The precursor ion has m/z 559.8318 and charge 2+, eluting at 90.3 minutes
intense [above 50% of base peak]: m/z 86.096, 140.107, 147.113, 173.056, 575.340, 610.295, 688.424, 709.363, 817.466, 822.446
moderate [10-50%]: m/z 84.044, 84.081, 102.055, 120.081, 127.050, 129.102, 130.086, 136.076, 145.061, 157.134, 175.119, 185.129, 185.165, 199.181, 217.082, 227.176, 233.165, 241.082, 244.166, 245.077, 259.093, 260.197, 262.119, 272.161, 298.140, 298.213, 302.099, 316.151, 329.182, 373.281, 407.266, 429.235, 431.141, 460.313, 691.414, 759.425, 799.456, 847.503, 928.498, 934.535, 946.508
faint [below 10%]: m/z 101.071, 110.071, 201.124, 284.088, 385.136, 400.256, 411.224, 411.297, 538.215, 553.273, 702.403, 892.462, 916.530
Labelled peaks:
mz,ion
147.113,y1 +K
260.197,y2 +L
407.266,y3 +F
847.503,y8
934.535,y9 +S
185.129,b2 +LA
272.161,b3 +S
129.102,y1-H2O
130.086,y1-NH3
916.530,y9-H2O
157.134,a2
244.166,a3
84.081,imm. K-NH3
86.096,imm. L/I
120.081,imm. F
Potential peptides:
1) LASLNAAAFLK, 98%
Chemical formula: C52H87N13O14 | Theoretical neutral mass: 1117.6495 Da | Explained intensity: 27% | Measured neutral mass: 1117.649 Da | Order taken from the database: L1-A2, L4-A8
Probable second peptide in the scan: GDEELDSLIK [z=2] - b2 173.056, b3 302.099, y3 373.281, b4 431.141, y4 460.313, y5 575.340, y6 688.424, y7 817.466, y8 946.508

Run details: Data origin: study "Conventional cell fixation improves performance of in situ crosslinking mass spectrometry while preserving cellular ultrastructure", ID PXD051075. The study's record names Escherichia coli and Homo sapiens. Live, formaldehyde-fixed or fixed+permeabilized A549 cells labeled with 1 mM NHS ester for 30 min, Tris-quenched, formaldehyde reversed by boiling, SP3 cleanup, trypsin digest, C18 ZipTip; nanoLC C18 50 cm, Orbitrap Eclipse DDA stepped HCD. Sample conditions: strain: A549; material: cells; treatment: no fixation; dose: 1 mM labeling reagent; time: 30 min labeling; medium: Ham's F-12K with 10% FBS. Protease used: trypsin. Instrument used: Orbitrap Eclipse. Fragmentation used: HCD.